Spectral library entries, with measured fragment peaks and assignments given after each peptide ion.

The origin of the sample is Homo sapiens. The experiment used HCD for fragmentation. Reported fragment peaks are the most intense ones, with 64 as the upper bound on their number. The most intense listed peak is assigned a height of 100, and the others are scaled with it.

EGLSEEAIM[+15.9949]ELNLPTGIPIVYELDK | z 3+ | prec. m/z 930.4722
183.150, 6 = int(LP-CO) / 187.072, 7 = b2 / 197.128, 4 / 201.087, 4 = int(EA) /
211.144, 7 = int(LP) / 217.082, 6 = int(SE) / 228.134, 3 = int(LN) / 238.119, 11 = int(PTG-H2O) /
256.129, 11 = int(PTG) / 286.139, 4 / 310.213, 6 = int(PIV) / 316.113, 4 /
341.218, 21 = int(LNL) / 369.215, 15 = int(LPTG) / 488.772, 10 = y8^2+ / 504.271, 4 = y4 /
602.311, 7 / 617.300, 13 / 627.255, 6 / 635.262, 6 /
667.330, 15 = y5 / 672.875, 15 = y12^2+ / 698.301, 9 = b7-H2O / 715.411, 6 /
716.307, 8 = b7 / 730.365, 7 / 742.330, 13 / 748.354, 4 /
766.396, 14 = y6 / 785.495, 18 / 793.999, 7 / 794.499, 24 /
801.402, 9 = a8 / 811.385, 10 = b8-H2O / 829.398, 7 = b8 / 830.421, 7 /
895.558, 7 / 904.564, 14 / 956.457, 6 / 976.537, 100 = y8 /
1066.497, 8 / 1071.486, 10 / 1105.465, 15 = b10 / 1106.483, 4 /
1132.603, 16 / 1146.658, 14 / 1147.617, 7 / 1184.569, 8 /
1198.616, 4 / 1218.555, 9 = b11 / 1247.686, 13 = y11 / 1313.619, 8 /
1314.596, 8 = b12-H2O / 1326.747, 12 / 1327.729, 4 / 1332.600, 10 = b12 /
1344.740, 79 = y12 / 1362.695, 8 / 1384.651, 23 / 1386.643, 4 /
1427.672, 11 = b13-H2O / 1445.682, 17 = b13 / 1497.739, 7 / 1568.750, 4
Conf.: 99%

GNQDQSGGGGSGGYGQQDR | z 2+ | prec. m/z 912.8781
155.046, 3 = b2-NH3 / 172.072, 12 = b2 / 175.119, 27 = y1 / 189.098, 6 /
210.025, 12 / 226.083, 10 / 244.093, 13 = int(QD) / 257.384, 3 /
283.104, 17 = b3-NH3 / 290.145, 11 = y2 / 300.129, 17 = b3 / 324.082, 3 /
329.159, 3 / 354.141, 4 / 355.125, 3 / 358.136, 3 = int(NQD) /
372.153, 4 = int(QDQ) / 381.104, 13 / 397.143, 3 = b4-H2O / 398.131, 17 = b4-NH3 /
415.157, 16 = b4 / 418.205, 15 = y3 / 432.184, 4 / 442.159, 3 /
491.161, 3 / 502.195, 3 / 508.178, 4 / 509.166, 6 /
519.218, 3 / 526.189, 6 = b5-NH3 / 543.215, 4 = b5 / 546.261, 4 = y4 /
556.203, 3 / 603.283, 43 = y5 / 612.236, 4 = b6-H2O / 613.224, 6 = b6-NH3 /
630.253, 4 = b6 / 653.230, 4 / 689.065, 4 / 696.799, 3 = y15-H2O^2+ /
709.246, 3 / 709.362, 4 / 725.357, 4 / 766.349, 15 = y6 /
818.346, 4 = y17-H2O^2+ / 823.375, 23 = y7 / 880.391, 42 = y8 / 892.046, 3 /
895.367, 4 / 895.850, 3 / 904.372, 5 = prec-NH3^2+ / 945.364, 3 = b11 /
967.428, 27 = y9 / 1024.449, 33 = y10 / 1064.453, 4 = y11-NH3 / 1081.461, 45 = y11 /
1138.487, 44 = y12 / 1160.470, 4 / 1195.511, 85 = y13 / 1264.524, 10 = y14-H2O /
1282.543, 100 = y14 / 1393.570, 14 = y15-NH3 / 1410.596, 25 = y15 / 1525.636, 26 = y16
Conf.: 99%